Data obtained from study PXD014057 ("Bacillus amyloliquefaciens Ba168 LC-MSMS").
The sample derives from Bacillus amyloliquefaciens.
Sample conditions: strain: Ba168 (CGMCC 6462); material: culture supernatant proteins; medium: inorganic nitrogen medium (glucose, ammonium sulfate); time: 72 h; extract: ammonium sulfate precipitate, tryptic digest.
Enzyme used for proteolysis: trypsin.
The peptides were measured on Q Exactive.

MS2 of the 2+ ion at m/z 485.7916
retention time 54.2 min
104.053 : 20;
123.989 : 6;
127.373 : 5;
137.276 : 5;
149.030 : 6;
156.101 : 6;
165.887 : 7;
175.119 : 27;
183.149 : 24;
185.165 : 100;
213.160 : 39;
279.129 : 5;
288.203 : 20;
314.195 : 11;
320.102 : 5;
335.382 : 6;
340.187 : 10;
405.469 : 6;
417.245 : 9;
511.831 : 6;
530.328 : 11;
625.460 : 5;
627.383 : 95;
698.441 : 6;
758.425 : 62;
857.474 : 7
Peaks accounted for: 175.119 (y1 +R) | 288.203 (y2 +L) | 417.245 (y3 +E) | 530.328 (y4 +I) | 627.383 (y5 +P) | 314.195 (y5^2+) | 758.425 (y6 +M) | 213.160 (b2 +IV) | 185.165 (a2) | 340.187 (int. PIE) | 104.053 (imm M)
Rank 1: IVMPIELR
Conf.: 99%
Theoretical neutral mass: 969.5681 Da; Precursor mass error: +0.5 ppm; Intensity explained: 79%; Backbone bonds with an ion: 6 of 7; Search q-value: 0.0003; Neutral mass: 969.569 Da; Residues the ladder does not order: I1-V2